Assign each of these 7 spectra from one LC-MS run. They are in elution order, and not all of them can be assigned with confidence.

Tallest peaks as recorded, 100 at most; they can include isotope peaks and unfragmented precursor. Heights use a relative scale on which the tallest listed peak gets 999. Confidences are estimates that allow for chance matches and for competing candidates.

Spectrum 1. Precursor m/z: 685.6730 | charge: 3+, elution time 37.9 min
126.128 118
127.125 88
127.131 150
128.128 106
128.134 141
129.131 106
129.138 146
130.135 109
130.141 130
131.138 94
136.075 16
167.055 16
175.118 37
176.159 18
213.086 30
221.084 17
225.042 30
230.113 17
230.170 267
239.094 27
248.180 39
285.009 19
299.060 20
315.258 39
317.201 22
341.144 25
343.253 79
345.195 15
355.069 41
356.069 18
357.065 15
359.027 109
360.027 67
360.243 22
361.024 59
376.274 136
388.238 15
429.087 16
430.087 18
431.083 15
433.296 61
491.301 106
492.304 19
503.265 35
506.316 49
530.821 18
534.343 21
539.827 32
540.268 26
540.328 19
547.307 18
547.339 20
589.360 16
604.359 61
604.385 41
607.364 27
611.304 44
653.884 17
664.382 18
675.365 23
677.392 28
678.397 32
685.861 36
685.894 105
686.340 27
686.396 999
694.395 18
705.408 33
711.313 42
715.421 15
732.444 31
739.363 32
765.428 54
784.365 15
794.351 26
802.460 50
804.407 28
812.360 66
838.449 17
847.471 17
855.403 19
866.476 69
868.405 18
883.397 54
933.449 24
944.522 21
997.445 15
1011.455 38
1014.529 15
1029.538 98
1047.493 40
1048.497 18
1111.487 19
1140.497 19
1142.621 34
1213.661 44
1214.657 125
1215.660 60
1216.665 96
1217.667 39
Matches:
* (+229.16)-M(+15.99)YAQEENPDQIDK(+229.16) [99%]
Peak labels:
| m/z | ion |
|---|---|
| 230.170 | tag ion |
| 127.131 | reporter ion |
| 129.138 | reporter ion |
| 128.134 | reporter ion |
| 376.274 | y1 |
| 130.141 | reporter ion |
| 126.128 | reporter ion |
| 130.135 | reporter ion |
| 491.301 | y2 |
| 129.131 | reporter ion |
| 128.128 | reporter ion |
| 131.138 | reporter ion |
| 127.125 | reporter ion |
| 611.304 | b3 |
| 604.385 | y3 |
| 1047.493 | b7-64 |
| 739.363 | b4 |
| 732.444 | y4 |
| 804.407 | b5-64 |
| 540.268 | b2 |
| 933.449 | b6-64 |
| 675.365 | b4-64 |
| 944.522 | y6 |
| 1111.487 | b7 |
| 492.304 | y2 13C |
| 868.405 | b5 |
| 547.307 | b3-64 |
| 1048.497 | b7-64 13C |
| 847.471 | y5 |
| 136.075 | imm Y |
| 997.445 | b6 |
| 715.421 | y4-17 |

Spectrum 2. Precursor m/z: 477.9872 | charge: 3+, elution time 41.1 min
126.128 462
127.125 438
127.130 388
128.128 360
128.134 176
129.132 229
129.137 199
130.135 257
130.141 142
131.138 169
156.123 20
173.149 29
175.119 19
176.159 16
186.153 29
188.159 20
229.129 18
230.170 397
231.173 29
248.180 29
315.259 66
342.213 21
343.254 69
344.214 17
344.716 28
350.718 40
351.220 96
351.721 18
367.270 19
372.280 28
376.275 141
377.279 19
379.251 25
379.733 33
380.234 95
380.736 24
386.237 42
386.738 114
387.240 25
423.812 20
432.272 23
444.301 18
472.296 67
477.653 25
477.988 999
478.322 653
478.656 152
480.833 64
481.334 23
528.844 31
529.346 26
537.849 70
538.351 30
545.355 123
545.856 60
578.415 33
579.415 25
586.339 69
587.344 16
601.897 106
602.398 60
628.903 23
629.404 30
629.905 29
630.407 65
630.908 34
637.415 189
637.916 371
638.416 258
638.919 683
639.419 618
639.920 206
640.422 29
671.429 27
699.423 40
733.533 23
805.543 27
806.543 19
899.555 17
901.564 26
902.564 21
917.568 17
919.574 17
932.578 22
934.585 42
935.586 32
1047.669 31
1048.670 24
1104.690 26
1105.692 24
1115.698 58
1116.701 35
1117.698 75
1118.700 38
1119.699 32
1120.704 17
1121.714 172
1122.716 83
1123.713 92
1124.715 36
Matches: none found

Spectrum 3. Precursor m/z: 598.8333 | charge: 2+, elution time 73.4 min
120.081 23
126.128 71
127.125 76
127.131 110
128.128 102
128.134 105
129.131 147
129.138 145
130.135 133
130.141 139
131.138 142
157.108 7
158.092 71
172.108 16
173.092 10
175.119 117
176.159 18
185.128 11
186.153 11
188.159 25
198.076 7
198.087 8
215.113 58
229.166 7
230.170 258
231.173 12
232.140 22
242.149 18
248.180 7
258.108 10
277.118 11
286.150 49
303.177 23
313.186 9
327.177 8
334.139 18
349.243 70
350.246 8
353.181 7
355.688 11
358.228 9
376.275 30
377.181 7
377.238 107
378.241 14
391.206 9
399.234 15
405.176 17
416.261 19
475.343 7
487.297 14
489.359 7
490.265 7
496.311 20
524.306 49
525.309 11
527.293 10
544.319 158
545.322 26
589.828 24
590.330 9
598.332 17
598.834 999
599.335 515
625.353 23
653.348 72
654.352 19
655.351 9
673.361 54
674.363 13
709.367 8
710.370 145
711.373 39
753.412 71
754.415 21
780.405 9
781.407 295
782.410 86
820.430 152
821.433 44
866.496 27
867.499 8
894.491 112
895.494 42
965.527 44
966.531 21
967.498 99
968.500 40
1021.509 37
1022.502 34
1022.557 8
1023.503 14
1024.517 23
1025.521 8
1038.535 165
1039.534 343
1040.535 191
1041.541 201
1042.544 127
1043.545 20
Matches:
* (+229.16)-YPYGALQR [75%]
Peak labels:
| m/z | ion |
|---|---|
| 598.834 | parent(2+) |
| 599.335 | parent(2+) 13C |
| 781.407 | b5 |
| 230.170 | tag ion |
| 544.319 | y5 |
| 129.131 | reporter ion |
| 129.138 | reporter ion |
| 710.370 | b4 |
| 131.138 | reporter ion |
| 130.141 | reporter ion |
| 130.135 | reporter ion |
| 175.119 | y1 |
| 894.491 | b6 |
| 127.131 | reporter ion |
| 128.134 | reporter ion |
| 128.128 | reporter ion |
| 782.410 | b5 13C |
| 127.125 | reporter ion |
| 653.348 | b3 |
| 753.412 | a5 |
| 126.128 | reporter ion |
| 158.092 | y1-17 |
| 286.150 | y2-17 |
| 895.494 | b6 13C |
| 711.373 | b4 13C |
| 866.496 | a6 |
| 545.322 | y5 13C |
| 589.828 | parent-18(2+) |
| 625.353 | a3 |
| 303.177 | y2 |
| 754.415 | a5 13C |
| 416.261 | y3 |
| 654.352 | b3 13C |
| 242.149 | int. GAL |
| 399.234 | y3-17 |
| 487.297 | y4 |
| 231.173 | tag ion 13C |
| 527.293 | y5-17 |
| 590.330 | parent-18(2+) 13C |
| 313.186 | int. ALQ |
| 655.351 | b3 13C2 |
| 867.499 | a6 13C |
| 1022.557 | b7 |
| 157.108 | y1-18 |

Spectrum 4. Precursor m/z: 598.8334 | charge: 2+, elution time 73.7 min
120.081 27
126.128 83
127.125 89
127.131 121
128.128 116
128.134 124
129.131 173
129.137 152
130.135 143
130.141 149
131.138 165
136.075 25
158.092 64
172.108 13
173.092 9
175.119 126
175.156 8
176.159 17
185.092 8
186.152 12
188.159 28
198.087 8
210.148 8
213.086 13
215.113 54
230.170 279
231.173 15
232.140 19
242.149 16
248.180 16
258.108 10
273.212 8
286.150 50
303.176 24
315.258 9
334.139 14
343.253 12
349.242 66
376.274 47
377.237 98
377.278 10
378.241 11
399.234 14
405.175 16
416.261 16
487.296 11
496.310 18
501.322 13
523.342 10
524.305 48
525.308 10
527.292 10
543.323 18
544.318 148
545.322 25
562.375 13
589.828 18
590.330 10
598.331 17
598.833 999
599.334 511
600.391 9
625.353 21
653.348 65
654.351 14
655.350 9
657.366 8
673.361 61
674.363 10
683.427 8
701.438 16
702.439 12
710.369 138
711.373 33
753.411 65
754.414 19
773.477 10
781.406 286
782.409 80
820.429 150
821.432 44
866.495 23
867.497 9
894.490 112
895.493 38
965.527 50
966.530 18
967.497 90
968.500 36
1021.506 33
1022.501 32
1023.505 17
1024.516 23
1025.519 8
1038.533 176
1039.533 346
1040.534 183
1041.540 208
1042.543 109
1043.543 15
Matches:
* (+229.16)-YPYGALQR [75%]
Peak labels:
| m/z | ion |
|---|---|
| 598.833 | parent(2+) |
| 599.334 | parent(2+) 13C |
| 781.406 | b5 |
| 230.170 | tag ion |
| 129.131 | reporter ion |
| 131.138 | reporter ion |
| 129.137 | reporter ion |
| 130.141 | reporter ion |
| 544.318 | y5 |
| 130.135 | reporter ion |
| 710.369 | b4 |
| 175.119 | y1 |
| 128.134 | reporter ion |
| 127.131 | reporter ion |
| 128.128 | reporter ion |
| 894.490 | b6 |
| 127.125 | reporter ion |
| 126.128 | reporter ion |
| 782.409 | b5 13C |
| 753.411 | a5 |
| 653.348 | b3 |
| 158.092 | y1-17 |
| 286.150 | y2-17 |
| 895.493 | b6 13C |
| 711.373 | b4 13C |
| 545.322 | y5 13C |
| 136.075 | imm Y |
| 303.176 | y2 |
| 866.495 | a6 |
| 625.353 | a3 |
| 754.414 | a5 13C |
| 589.828 | parent-18(2+) |
| 242.149 | int. GAL |
| 416.261 | y3 |
| 231.173 | tag ion 13C |
| 654.351 | b3 13C |
| 399.234 | y3-17 |
| 487.296 | y4 |
| 527.292 | y5-17 |
| 590.330 | parent-18(2+) 13C |
| 655.350 | b3 13C2 |
| 867.497 | a6 13C |

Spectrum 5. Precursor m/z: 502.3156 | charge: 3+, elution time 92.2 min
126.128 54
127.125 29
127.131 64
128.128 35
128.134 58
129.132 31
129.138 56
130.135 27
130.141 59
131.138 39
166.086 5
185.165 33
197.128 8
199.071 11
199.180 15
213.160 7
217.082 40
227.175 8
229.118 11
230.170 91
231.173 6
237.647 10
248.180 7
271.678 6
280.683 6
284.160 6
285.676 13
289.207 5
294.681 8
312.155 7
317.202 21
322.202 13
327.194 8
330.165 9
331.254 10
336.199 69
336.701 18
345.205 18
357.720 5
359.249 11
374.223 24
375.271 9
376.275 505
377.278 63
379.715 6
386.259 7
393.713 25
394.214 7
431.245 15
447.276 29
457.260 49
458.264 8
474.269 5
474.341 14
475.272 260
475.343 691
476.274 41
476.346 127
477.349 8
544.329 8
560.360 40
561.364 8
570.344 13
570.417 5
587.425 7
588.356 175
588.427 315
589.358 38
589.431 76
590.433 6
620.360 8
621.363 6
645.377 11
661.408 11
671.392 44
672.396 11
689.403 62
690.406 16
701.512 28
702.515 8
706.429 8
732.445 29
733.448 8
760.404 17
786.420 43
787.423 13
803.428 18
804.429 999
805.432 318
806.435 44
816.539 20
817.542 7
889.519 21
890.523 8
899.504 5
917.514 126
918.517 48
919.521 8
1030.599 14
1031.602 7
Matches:
* (+229.16)-MLMAQIIVK(+229.16) [75%]
Peak labels:
| m/z | ion |
|---|---|
| 804.429 | b5 |
| 475.343 | y2 |
| 376.275 | y1 |
| 805.432 | b5 13C |
| 588.427 | y3 |
| 476.346 | y2 13C |
| 917.514 | b6 |
| 230.170 | tag ion |
| 589.431 | y3 13C |
| 127.131 | reporter ion |
| 377.278 | y1 13C |
| 130.141 | reporter ion |
| 128.134 | reporter ion |
| 129.138 | reporter ion |
| 126.128 | reporter ion |
| 918.517 | b6 13C |
| 806.435 | b5 13C2 |
| 786.420 | b5-18 |
| 131.138 | reporter ion |
| 128.128 | reporter ion |
| 185.165 | int. IV-28 |
| 129.132 | reporter ion |
| 127.125 | reporter ion |
| 701.512 | y4 |
| 130.135 | reporter ion |
| 889.519 | a6 |
| 199.180 | int. II-28 |
| 1030.599 | b7 |
| 787.423 | b5-18 13C |
| 359.249 | y1-17 |
| 477.349 | y2 13C2 |
| 702.515 | y4 13C |
| 890.523 | a6 13C |
| 227.175 | int. II |
| 919.521 | b6 13C2 |
| 1031.602 | b7 13C |
| 213.160 | int. IV |
| 590.433 | y3 13C2 |
| 231.173 | tag ion 13C |
| 899.504 | b6-18 |
| 570.417 | y3-18 |

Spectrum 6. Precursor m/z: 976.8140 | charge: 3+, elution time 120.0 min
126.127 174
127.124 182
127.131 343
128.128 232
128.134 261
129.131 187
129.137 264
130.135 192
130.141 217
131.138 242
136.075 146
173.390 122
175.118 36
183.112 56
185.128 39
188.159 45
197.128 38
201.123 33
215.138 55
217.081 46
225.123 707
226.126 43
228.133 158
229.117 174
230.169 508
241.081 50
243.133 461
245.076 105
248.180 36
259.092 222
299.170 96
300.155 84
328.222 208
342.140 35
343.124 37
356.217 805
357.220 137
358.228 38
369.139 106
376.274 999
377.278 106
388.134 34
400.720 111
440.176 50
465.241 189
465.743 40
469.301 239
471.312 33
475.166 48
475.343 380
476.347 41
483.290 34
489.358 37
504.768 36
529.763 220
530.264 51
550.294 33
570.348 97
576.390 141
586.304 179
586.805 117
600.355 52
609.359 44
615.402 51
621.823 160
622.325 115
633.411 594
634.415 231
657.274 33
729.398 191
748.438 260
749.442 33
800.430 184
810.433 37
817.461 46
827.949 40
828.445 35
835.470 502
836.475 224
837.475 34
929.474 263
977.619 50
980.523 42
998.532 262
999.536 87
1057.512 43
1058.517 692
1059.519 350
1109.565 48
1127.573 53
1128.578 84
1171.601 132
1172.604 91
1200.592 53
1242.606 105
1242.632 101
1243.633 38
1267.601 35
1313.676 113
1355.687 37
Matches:
* (+42.01)-SLLLTGNSASLSEEELDEYSDGTVK(+229.16) [99%]
Peak labels:
| m/z | ion |
|---|---|
| 376.274 | y1 |
| 356.217 | b3 |
| 225.123 | b2-18 |
| 633.411 | y4 |
| 230.169 | tag ion |
| 835.470 | y6 |
| 243.133 | b2 |
| 475.343 | y2 |
| 127.131 | reporter ion |
| 129.137 | reporter ion |
| 998.532 | y7 |
| 128.134 | reporter ion |
| 748.438 | y5 |
| 131.138 | reporter ion |
| 469.301 | b4 |
| 128.128 | reporter ion |
| 634.415 | y4 13C |
| 836.475 | y6 13C |
| 259.092 | int. EE |
| 130.141 | reporter ion |
| 328.222 | a3 |
| 130.135 | reporter ion |
| 129.131 | reporter ion |
| 127.124 | reporter ion |
| 126.127 | reporter ion |
| 229.117 | int. LD |
| 136.075 | imm Y |
| 576.390 | y3 |
| 357.220 | b3 13C |
| 377.278 | y1 13C |
| 245.076 | int. DE |
| 1242.606 | y9 |
| 570.348 | b5 |
| 999.536 | y7 13C |
| 183.112 | int. SL-18 |
| 215.138 | a2 |
| 1127.573 | y8 |
| 615.402 | y4-18 |
| 241.081 | int. EE-18 |
| 1109.565 | y8-18 |
| 475.166 | int. SEEE |
| 817.461 | y6-18 |
| 217.081 | int. SE |
| 609.359 | b6-18 |
| 226.126 | b2-18 13C |
| 980.523 | y7-18 |
| 476.347 | y2 13C |
| 1355.687 | y10 |
| 810.433 | b8-18 |
| 388.134 | int. EEE |
| 837.475 | y6 13C2 |
| 749.442 | y5 13C |
| 201.123 | int. SL |

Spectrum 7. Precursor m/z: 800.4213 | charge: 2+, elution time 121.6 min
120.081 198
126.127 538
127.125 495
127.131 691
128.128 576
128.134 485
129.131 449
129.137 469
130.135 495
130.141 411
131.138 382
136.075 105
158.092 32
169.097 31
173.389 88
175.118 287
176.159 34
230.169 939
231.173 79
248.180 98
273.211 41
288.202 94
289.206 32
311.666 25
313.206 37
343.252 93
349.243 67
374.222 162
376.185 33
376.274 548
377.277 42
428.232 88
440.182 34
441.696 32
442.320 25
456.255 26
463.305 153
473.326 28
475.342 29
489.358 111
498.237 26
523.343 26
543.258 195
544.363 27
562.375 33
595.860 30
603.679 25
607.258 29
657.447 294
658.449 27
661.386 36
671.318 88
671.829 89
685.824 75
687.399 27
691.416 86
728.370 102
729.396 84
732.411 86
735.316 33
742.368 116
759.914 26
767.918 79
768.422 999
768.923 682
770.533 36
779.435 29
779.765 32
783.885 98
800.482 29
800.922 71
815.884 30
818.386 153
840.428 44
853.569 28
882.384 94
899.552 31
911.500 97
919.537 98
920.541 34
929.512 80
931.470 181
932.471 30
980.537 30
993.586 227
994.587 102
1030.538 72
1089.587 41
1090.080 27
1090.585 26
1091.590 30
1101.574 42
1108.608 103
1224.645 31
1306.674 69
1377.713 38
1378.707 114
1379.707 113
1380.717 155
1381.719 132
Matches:
* (+229.16)-M(+15.99)DDQFLVAFLR [90%]
Peak labels:
| m/z | ion |
|---|---|
| 768.422 | parent-64(2+) |
| 230.169 | tag ion |
| 127.131 | reporter ion |
| 768.923 | parent-64(2+) 13C |
| 128.128 | reporter ion |
| 126.127 | reporter ion |
| 127.125 | reporter ion |
| 130.135 | reporter ion |
| 128.134 | reporter ion |
| 129.137 | reporter ion |
| 129.131 | reporter ion |
| 130.141 | reporter ion |
| 131.138 | reporter ion |
| 175.118 | y1 |
| 993.586 | y8 |
| 120.081 | imm F |
| 543.258 | b3-64 |
| 931.470 | b6-64 |
| 818.386 | b5-64 |
| 1108.608 | y9 |
| 994.587 | y8 13C |
| 288.202 | y2 |
| 882.384 | b5 |
| 671.318 | b4-64 |
| 428.232 | b2-64 |
| 231.173 | tag ion 13C |
| 1030.538 | b7-64 |
| 1101.574 | b8-64 |
| 735.316 | b4 |
| 289.206 | y2 13C |
| 158.092 | y1-17 |
| 1091.590 | y9-17 |
| 932.471 | b6-64 13C |
| 607.258 | b3 |

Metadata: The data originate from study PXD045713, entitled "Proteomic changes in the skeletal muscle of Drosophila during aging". The origin of the sample is Drosophila melanogaster. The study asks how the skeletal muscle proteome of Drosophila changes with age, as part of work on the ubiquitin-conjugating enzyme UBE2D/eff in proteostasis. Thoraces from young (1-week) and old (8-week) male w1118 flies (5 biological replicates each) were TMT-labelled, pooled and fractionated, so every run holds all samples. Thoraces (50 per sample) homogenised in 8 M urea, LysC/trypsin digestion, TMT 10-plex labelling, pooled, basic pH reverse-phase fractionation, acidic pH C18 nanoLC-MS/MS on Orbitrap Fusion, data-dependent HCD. Enzymatic digestion was performed using trypsin. Instrument: Orbitrap Fusion, HCD.